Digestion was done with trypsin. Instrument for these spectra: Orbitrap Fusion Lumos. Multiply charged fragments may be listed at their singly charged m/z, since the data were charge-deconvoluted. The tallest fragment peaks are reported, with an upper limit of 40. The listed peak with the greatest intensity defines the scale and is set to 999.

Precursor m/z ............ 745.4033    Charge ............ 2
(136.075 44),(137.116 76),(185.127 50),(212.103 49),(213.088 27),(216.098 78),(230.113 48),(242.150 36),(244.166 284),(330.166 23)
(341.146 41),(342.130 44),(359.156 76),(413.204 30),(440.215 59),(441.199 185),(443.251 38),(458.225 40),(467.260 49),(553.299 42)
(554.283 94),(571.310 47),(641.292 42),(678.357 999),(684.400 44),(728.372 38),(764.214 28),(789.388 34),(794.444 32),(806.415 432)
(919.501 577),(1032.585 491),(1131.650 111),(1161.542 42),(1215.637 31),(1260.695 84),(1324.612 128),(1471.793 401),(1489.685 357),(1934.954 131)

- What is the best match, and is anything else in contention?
  QTEVLLQPNPNAR[+10.0083] [0.99]

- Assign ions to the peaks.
  y1 +R[+10.0083] at 185.127, y4 +PNA at 467.260, y6 +PN at 678.357, y7 +Q at 806.415, y8 +L at 919.501, y9 +L at 1032.585, y10 +V at 1131.650, y11 +E at 1260.695, b2 +QT at 230.113, b3 +E at 359.156, b4 +V at 458.225, b5 +L at 571.310, b6 +L at 684.400, y7-NH3 at 789.388, b2-H2O at 212.103, b2-NH3 at 213.088, b3-H2O at 341.146, b3-NH3 at 342.130, b4-H2O at 440.215, b4-NH3 at 441.199, b5-H2O at 553.299, b5-NH3 at 554.283, b7-H2O at 794.444, int(LQ) at 242.150, int(TEV) at 330.166, int(TEVL) at 443.251

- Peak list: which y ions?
  y1, y4, y6, y7, y8, y9, y10 and y11.

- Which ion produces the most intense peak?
  Peak m/z 678.357 -> y6: the last 6 residues (PNPNAR), charge 1+.